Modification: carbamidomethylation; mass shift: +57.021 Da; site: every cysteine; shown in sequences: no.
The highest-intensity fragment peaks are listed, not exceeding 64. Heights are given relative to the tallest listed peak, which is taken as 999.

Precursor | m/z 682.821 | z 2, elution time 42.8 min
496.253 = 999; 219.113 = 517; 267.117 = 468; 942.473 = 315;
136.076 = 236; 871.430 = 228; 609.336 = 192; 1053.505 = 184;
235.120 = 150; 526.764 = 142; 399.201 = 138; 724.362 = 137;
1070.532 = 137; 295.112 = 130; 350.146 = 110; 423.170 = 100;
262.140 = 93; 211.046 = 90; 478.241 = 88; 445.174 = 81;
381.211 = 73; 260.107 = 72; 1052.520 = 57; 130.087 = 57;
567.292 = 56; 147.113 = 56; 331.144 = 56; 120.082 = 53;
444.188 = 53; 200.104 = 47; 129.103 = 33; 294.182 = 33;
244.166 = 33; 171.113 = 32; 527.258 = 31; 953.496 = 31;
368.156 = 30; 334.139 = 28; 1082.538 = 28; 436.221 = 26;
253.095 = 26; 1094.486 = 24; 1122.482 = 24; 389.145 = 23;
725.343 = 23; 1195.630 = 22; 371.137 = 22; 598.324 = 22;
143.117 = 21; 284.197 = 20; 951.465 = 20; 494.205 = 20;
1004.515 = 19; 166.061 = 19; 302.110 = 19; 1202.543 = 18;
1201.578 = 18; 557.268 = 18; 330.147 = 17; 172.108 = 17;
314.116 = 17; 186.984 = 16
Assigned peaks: 147.113 y1, 262.140 y2, 399.201 y3, 496.253 y4, 609.336 y5, 724.362 y6, 871.430 y7, 436.221 y7 2+, 942.473 y8, 1070.532 y9, 1201.578 y10, 295.112 b2, 423.170 b3, 494.205 b4, 129.103 y1-H2O, 130.087 y1-NH3, 478.241 y4-H2O, 1052.520 y9-H2O, 1053.505 y9-NH3, 526.764 y9-H2O 2+, 527.258 y9-NH3 2+, 267.117 a2, 172.108 int(QA-CO), 200.104 int(QA), 219.113 int(AF), 235.120 int(PH), 253.095 int(HD), 260.107 int(MQ), 331.144 int(MQA), 334.139 int(AFD), 350.146 int(PHD), 120.082 imm. F, 136.076 imm. Y
Peptide candidates:
* YMQAFDIPHDK (confidence 99%)
Formula: C62H89N15O18S
Explained intensity: 85%
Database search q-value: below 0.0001
Protein match: Hypothetical fatty oxidation complex, beta subunit (BruAb2_0438, Q578S2)
Order not shown by the fragments: none

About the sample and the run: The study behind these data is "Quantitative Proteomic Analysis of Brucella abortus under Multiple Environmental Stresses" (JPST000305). In terms of species, the sample is from Brucella abortus. The protein sample was treated with trypsin for digestion. Run on Q Exactive.